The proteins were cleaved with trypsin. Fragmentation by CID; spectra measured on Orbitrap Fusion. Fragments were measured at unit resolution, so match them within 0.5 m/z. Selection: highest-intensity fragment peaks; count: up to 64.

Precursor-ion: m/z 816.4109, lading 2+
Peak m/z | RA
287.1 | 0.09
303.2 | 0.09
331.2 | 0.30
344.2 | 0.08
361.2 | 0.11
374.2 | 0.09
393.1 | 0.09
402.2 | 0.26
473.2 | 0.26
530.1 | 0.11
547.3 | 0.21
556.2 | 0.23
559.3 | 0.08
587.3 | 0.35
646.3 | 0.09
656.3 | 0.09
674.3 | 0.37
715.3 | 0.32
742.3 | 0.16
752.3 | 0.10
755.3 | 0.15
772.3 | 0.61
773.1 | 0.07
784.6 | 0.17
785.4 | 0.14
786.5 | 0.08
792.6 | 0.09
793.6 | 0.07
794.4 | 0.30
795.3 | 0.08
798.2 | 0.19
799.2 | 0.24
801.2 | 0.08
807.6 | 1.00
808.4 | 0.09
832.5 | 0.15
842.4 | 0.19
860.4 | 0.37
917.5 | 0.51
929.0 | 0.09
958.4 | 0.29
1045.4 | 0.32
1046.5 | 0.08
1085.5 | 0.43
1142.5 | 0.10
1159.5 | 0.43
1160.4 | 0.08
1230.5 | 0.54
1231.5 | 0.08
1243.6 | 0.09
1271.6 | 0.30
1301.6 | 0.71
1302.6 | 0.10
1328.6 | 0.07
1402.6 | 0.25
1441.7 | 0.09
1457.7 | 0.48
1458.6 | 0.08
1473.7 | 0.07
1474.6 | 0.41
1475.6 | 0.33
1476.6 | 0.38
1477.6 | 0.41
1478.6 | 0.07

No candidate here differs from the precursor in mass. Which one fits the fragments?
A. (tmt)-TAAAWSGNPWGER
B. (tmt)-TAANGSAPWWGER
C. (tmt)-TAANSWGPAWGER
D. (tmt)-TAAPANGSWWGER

Answer: C

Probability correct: 99%
Assignments: 361.2 -> y3, 547.3 -> y4, 715.3 -> y6, 772.3 -> y7, 958.4 -> y8, 1045.4 -> y9, 1159.5 -> y10, 1230.5 -> y11, 1301.6 -> y12, 331.2 -> b1, 402.2 -> b2, 473.2 -> b3, 587.3 -> b4, 674.3 -> b5, 860.4 -> b6, 917.5 -> b7, 1085.5 -> b9, 1271.6 -> b10, 1328.6 -> b11, 1457.7 -> b12, 287.1 -> y2-NH3, 344.2 -> y3-NH3, 530.1 -> y4-NH3, 755.3 -> y7-NH3, 1142.5 -> y10-NH3, 656.3 -> b5-H2O, 842.4 -> b6-H2O, 303.2 -> a1, 374.2 -> a2, 559.3 -> a4, 646.3 -> a5, 1243.6 -> a10, 807.6 -> precursor-H2O++, 773.1 -> y7 iso1, 1046.5 -> y9 iso1, 1160.4 -> y10 iso1, 1231.5 -> y11 iso1, 1302.6 -> y12 iso1, 1458.6 -> b12 iso1